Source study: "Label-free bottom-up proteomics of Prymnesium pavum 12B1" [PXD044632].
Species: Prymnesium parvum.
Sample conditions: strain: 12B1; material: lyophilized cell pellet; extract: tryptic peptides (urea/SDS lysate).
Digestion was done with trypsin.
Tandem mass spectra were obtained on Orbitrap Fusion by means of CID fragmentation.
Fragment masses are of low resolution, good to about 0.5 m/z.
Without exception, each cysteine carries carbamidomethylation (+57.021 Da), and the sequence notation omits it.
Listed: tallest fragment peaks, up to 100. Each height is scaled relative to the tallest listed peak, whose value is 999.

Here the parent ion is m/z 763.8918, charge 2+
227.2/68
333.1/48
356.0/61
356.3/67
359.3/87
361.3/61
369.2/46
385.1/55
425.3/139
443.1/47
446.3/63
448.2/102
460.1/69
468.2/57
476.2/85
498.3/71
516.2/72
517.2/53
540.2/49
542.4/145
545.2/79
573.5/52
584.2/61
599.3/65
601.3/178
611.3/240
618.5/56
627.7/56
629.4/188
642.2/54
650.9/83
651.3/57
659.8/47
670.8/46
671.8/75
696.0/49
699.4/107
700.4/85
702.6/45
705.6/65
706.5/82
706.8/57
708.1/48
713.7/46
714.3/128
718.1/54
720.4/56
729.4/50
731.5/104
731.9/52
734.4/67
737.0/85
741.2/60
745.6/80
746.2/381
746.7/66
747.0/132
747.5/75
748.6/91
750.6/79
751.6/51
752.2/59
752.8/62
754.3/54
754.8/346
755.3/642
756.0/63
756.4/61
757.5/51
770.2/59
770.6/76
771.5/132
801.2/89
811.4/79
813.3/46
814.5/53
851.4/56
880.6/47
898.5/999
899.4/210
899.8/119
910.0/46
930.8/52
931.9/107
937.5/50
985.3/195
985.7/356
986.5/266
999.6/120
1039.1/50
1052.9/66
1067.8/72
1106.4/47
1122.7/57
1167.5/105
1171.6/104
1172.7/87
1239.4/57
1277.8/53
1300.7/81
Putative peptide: ILEWSPSPEEALR, very high
Modifications: none
Formula: C69H107N17O22
Error: -5.6 ppm
Explained intensity: 39%
Bonds covered: 6 of 12
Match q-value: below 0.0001
Protein match: Deoxyribodipyrimidine photo-lyase (AB1Y20_000031, A0AB34K582)
Location: 390-402
Observed mass: 1525.769 Da
Order not shown by the fragments: P6-S7, P8-E10, A11-R13
Peak assignments:
  227.2 b2
  356.3 b3
  359.3 y3
  542.4 b4
  601.3 a5
  611.3 b5-H2O
  629.4 b5
  650.9 y11^2
  714.3 y6
  755.3 p-H2O^2
  880.6 y8-H2O
  898.5 y8
  899.4 y8 13C
  985.7 y9
  986.5 y9 13C
  1171.6 y10
  1172.7 y10 13C
  1300.7 y11